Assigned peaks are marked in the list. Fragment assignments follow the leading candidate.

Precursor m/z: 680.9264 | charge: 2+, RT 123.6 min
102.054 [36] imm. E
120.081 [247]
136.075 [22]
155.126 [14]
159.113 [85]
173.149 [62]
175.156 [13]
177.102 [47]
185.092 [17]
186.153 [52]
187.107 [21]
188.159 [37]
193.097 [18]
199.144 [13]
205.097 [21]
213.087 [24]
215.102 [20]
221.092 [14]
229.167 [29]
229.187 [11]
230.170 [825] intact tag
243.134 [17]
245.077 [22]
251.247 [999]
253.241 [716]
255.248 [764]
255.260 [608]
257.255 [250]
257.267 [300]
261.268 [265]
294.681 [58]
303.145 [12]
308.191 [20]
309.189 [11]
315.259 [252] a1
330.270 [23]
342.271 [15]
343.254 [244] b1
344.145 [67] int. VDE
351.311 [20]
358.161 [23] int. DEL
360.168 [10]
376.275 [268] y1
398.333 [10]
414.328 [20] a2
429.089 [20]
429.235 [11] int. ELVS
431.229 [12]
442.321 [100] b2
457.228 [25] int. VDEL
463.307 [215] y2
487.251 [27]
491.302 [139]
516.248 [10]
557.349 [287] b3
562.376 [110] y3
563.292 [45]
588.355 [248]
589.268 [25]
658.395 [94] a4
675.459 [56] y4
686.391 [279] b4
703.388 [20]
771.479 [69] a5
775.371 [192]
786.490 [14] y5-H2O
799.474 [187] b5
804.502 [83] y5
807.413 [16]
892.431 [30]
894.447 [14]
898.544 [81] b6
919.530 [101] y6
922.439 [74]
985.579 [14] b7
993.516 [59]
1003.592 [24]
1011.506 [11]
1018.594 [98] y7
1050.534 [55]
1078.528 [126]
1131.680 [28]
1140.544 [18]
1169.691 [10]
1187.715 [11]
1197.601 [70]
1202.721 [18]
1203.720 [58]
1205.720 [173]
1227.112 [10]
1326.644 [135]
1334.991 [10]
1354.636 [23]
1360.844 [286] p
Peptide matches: {"[TMT6plex]-IVDELVSK[TMT6plex]": "99%"}
Monoisotopic mass: 1359.8379 Da | Precursor error: +0.2 ppm | Matched intensity: 37% | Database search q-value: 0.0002 | Source protein: Anion exchange protein (A0A3Q2D550) | Protein positions: 93-100 | Protein's organism: Cyprinodon variegatus | Observed mass: 1359.838 Da | Residues whose order the peaks leave open: none

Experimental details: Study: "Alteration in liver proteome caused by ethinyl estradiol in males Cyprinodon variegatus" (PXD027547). organism=Cyprinodon variegatus. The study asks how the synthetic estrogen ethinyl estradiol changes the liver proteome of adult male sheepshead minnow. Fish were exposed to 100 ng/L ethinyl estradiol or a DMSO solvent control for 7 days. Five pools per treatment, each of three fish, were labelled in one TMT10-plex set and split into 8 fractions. Conditions of this sample: run type: fraction series; material: liver; sex: male; TMT mix: 5 ethinyl estradiol 100 ng/L pools and 5 solvent control (DMSO) pools; time: 7 days exposure. Peptides were produced with trypsin as the protease. Mass spectrometer used: LTQ Orbitrap Elite.